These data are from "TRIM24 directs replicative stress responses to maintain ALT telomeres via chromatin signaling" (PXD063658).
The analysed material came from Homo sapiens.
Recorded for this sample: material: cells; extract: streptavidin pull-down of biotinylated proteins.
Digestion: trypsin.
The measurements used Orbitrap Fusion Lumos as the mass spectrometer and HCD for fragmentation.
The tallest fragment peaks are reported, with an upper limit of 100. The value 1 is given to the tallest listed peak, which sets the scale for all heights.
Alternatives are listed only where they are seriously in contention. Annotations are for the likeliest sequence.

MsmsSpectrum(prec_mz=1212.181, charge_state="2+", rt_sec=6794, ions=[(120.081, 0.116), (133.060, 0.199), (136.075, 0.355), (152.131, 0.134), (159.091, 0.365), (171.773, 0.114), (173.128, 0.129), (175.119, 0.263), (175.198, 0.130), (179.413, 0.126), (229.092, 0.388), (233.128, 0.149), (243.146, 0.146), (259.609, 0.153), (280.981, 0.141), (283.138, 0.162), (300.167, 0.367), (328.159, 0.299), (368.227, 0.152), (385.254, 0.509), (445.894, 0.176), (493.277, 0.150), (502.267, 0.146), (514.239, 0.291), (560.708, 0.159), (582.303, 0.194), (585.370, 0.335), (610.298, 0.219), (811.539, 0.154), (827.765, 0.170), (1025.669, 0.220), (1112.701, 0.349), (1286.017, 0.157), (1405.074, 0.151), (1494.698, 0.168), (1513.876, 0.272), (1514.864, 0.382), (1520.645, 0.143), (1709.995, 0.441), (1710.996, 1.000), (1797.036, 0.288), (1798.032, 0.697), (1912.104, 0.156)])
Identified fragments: 175.119 y1 | 385.254 y3 | 585.370 y5 | 811.539 y7 | 1025.669 y9 | 1112.701 y10 | 1513.876 y14 | 1709.995 y16 | 1797.036 y17 | 229.092 b3 | 328.159 b4 | 514.239 b5 | 368.227 y3-NH3 | 610.298 b6-NH3 | 300.167 a4 | 159.091 Imm-W
ID: GGNVWLSPVGC(cam)ALSTLLISIPLR (99%)
Modified residues: carbamidomethylation on C11; Explained intensity: 45%; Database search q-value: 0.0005; Protein match: Biotin--protein ligase (HLCS, P50747); Location: 509-531; Observed mass: 2422.347 Da